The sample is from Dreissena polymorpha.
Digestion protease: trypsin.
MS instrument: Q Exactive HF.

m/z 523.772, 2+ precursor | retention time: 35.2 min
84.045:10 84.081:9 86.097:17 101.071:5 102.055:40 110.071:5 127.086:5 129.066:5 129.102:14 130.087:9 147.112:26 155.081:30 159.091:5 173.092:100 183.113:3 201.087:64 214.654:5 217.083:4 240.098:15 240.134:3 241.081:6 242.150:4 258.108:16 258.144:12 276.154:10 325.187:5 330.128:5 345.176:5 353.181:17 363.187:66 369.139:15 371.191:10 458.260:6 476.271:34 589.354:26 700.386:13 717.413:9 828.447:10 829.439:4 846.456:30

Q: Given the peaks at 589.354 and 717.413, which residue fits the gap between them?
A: The spacing of 128.059 matches glutamine (Q), whose residue mass is 128.059.

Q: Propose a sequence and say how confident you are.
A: AEEQLLSEK
Probability: 0.99

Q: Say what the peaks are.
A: 84.045 (E-H2O immonium), 84.081 (K-NH3 immonium), 86.097 (L/I immonium), 101.071 (Q immonium), 102.055 (E immonium), 129.102 (y1-H2O), 130.087 (y1-NH3), 147.112 (y1), 173.092 (a2), 201.087 (b2), 217.083 (internal SE), 240.098 (internal EQ-H2O), 242.150 (internal QL), 258.108 (internal EQ), 258.144 (y2-H2O), 276.154 (y2), 330.128 (b3), 345.176 (y3-H2O), 353.181 (internal EQL-H2O), 363.187 (y3), 371.191 (internal EQL), 458.260 (y4-H2O), 476.271 (y4), 589.354 (y5), 700.386 (y6-NH3), 717.413 (y6), 828.447 (y7-H2O), 846.456 (y7)